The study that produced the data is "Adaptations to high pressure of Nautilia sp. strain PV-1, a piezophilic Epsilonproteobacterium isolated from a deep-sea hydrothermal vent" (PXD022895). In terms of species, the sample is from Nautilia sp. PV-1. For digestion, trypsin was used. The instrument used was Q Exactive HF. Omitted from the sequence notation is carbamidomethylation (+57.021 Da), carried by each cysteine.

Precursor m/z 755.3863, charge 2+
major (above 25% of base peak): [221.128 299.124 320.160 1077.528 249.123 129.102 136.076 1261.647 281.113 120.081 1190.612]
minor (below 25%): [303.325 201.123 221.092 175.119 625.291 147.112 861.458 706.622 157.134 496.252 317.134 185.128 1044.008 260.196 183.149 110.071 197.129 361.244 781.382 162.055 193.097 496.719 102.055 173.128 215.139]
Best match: TFAISQ(deam)EEIETLK, 95%
Modified residues: deamidation on Q6
Elemental formula: C67H108N14O25
Matched intensity: 65%
Bond coverage: 7 of 12
Protein match: DUF505 domain-containing protein (NAMH_1115, B9LA53)
Observed mass: 1508.758 Da
Ions assigned: 102.06 (immonium E) | 120.08 (immonium F) | 129.10 (y1-18) | 147.11 (y1) | 157.13 (int(AI-28)) | 173.13 (int(IS-28)) | 185.13 (int(AI)) | 197.13 (int(TL-18)) | 201.12 (int(IS)) | 215.14 (int(TL)) | 221.13 (a2) | 249.12 (b2) | 260.20 (y2) | 320.16 (b3) | 361.24 (y3) | 861.46 (y7) | 1077.53 (y9) | 1190.61 (y10) | 1261.65 (y11)